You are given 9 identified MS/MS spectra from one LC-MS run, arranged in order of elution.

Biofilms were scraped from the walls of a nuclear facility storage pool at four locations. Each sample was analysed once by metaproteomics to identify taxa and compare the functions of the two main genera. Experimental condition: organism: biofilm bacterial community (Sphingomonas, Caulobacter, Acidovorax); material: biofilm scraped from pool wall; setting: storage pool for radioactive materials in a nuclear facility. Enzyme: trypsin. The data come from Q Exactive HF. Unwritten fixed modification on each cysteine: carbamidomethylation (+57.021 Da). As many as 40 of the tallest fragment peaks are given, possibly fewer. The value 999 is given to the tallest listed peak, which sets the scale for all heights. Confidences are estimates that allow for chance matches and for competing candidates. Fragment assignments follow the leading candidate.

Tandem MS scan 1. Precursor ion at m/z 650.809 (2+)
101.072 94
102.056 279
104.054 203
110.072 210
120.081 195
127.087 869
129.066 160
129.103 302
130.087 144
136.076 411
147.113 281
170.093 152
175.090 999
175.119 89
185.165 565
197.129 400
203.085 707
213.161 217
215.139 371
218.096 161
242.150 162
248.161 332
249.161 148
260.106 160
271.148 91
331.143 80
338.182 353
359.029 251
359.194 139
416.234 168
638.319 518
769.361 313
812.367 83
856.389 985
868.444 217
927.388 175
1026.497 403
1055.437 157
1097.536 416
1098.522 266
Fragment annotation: int AG-CO 101.07; imm. E 102.06; imm. M 104.05; imm. F 120.08; int AG 129.07; y1-H2O 129.10; y1-NH3 130.09; y1 147.11; a2 175.09; b2 203.09; int AGL 242.15; y2 248.16; int MAG 260.11; b4 331.14; y3-H2O 359.19; y6 638.32; y7 769.36; y8 856.39; y10 1026.50; y11 1097.54
Sequence: AMAGLSMGGFETK via the M+1 peak
Confidence: confident

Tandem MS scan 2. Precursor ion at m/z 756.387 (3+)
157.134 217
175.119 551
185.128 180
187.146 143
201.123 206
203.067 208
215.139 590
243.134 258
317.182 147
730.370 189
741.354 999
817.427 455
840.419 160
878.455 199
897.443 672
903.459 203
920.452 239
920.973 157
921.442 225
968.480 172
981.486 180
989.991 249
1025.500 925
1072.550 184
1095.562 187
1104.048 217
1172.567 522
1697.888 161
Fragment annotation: int AL-CO 157.13; y1 175.12; int AL 185.13; int TL-CO 187.15; int TL 215.14; y6 741.35; y7 840.42; y8 897.44; y9 968.48; y10 1025.50; y11 1172.57
Sequence: LGGTLGPALDAQFGAGVYQSSTR via the M+1 peak
Confidence: fairly confident

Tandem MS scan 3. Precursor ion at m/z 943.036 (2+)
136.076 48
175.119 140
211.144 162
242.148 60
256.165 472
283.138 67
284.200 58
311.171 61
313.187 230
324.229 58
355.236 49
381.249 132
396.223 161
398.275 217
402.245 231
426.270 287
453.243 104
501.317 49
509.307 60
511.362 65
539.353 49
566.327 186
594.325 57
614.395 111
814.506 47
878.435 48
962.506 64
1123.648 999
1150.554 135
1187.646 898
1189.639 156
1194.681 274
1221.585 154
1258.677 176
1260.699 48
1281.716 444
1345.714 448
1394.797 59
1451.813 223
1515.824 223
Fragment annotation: y1 175.12; b3 256.17; int ALLG 355.24; a5 398.28; y4 402.25; b5 426.27; y5 501.32; a6 511.36; b6 539.35; y11²⁺ 594.33; y6 614.40; y8 814.51; y11-CH4SO 1123.65; y11 1187.65; y12-CH4SO 1194.68; y12 1258.68; y13-CH4SO 1281.72; y13 1345.71; y14-CH4SO 1394.80; y15-CH4SO 1451.81; y15 1515.82
Sequence: AALLGLSAPEM(ox)TVLVGGLR via the M+1 peak
Confidence: fairly confident

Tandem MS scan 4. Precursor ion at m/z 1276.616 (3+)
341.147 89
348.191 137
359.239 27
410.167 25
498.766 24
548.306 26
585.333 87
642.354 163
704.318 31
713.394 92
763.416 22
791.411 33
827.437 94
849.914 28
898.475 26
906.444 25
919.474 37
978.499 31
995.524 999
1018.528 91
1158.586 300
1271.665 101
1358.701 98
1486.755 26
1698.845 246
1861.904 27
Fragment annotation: int PDQ 341.15; b3 348.19; y3 359.24; b5 548.31; y5 585.33; y6 642.35; int PDQSLY 704.32; y7 713.39; a7 763.42; b7 791.41; y8 827.44; y16²⁺ 849.91; y9 898.48; b8 919.47; y10-NH3 978.50; y10 995.52; b9 1018.53; y11 1158.59; y12 1271.67; y13 1358.70; y14 1486.76; y16 1698.85; y17 1861.90
Sequence: AIYLSGWQVAADANTAGQM(ox)YPDQSLYPANAGPELAR via the M+2 peak
Confidence: fairly confident

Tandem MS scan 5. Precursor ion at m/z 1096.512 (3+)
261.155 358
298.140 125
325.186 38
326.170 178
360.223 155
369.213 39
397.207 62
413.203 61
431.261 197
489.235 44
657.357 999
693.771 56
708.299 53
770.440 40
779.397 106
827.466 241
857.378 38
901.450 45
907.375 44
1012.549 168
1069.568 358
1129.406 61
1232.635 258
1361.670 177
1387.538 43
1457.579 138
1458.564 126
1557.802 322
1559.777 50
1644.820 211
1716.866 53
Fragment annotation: y2 261.16; int PEA 298.14; int PVE 326.17; y3 360.22; int LASP 369.21; int GLPE 397.21; int SPVE 413.20; y4 431.26; int PVEY 489.24; y6 657.36; b6-H2O 708.30; y7 770.44; y15²⁺ 779.40; y8 827.47; y10 1012.55; y11 1069.57; y12 1232.64; y13 1361.67; b13 1457.58; y15 1557.80; y16 1644.82
Sequence: EAYSQFCEGGWAALASPVEYGGQGLPEAVNK via the M+2 peak
Confidence: fairly confident

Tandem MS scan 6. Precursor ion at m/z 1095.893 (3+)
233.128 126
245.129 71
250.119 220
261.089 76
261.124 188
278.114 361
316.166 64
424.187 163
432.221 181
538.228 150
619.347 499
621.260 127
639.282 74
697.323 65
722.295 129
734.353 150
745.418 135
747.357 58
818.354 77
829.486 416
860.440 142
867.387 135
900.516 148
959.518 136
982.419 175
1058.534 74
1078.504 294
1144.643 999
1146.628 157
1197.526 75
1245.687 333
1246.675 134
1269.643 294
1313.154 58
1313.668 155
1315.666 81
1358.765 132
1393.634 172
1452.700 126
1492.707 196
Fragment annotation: int PF 245.13; int PFA 316.17; y5 619.35; b16²⁺ 697.32; y7 829.49; y8 900.52; y10 1144.64; b14 1197.53; y11 1245.69; y12 1358.77; b16 1393.63; b17 1492.71
Sequence: TFSTPHGGGGPGSGPVVFSEALTPFAPLPFVEK via the M+1 peak
Confidence: fairly confident

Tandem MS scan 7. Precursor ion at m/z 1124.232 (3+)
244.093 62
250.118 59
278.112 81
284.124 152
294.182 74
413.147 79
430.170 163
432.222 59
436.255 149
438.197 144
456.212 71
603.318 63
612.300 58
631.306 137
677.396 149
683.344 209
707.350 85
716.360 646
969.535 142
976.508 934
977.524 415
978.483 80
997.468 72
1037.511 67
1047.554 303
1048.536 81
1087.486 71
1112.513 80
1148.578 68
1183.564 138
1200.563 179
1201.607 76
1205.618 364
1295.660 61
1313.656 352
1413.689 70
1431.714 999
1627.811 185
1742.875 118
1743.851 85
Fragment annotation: int QD 244.09; int GPE 284.12; y2 294.18; int WQD 430.17; y4 436.26; int PEGTA 456.21; y13²⁺ 603.32; b6 631.31; y7 677.40; y15-H2O²⁺ 707.35; y15²⁺ 716.36; y10 976.51; y11 1047.55; b10 1087.49; y12 1148.58; b11 1200.56; y13 1205.62; b12-H2O 1295.66; b12 1313.66; y15-H2O 1413.69; y15 1431.71; b14 1627.81; y18 1742.88
Sequence: YLGPEAPEETLIWQDPVPEGTAPSDAAVAAFK via the M+1 peak
Confidence: fairly confident

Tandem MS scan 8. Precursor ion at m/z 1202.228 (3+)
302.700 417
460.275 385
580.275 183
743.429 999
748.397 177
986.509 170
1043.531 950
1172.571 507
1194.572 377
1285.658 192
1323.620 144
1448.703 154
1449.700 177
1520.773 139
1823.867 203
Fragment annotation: y4 460.28; y7 743.43; b6 748.40; y9 986.51; y10 1043.53; y11 1172.57; b10 1194.57; y12 1285.66; b11 1323.62; y13 1448.70; y13 M+1 1449.70
Sequence: YRSDLIEM(ox)AVEQDDAAMEAYLEGNEPSVAELK via the M+2 peak
Confidence: fairly confident

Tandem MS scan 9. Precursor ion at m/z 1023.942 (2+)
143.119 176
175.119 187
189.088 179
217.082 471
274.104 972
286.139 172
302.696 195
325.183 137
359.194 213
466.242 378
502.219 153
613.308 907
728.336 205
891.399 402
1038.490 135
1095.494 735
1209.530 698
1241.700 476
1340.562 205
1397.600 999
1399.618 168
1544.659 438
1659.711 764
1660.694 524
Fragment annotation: y1 175.12; a2 189.09; b2 217.08; b3 274.10; int GID 286.14; y4 466.24; b5 502.22; y5 613.31; y6 728.34; y7 891.40; y9 1095.49; y10 1209.53; y11 1340.56; y12 1397.60; y13 1544.66; y14 1659.71
Sequence: SEGIDFGMNGFYDFGSFR via the M+1 peak
Confidence: confident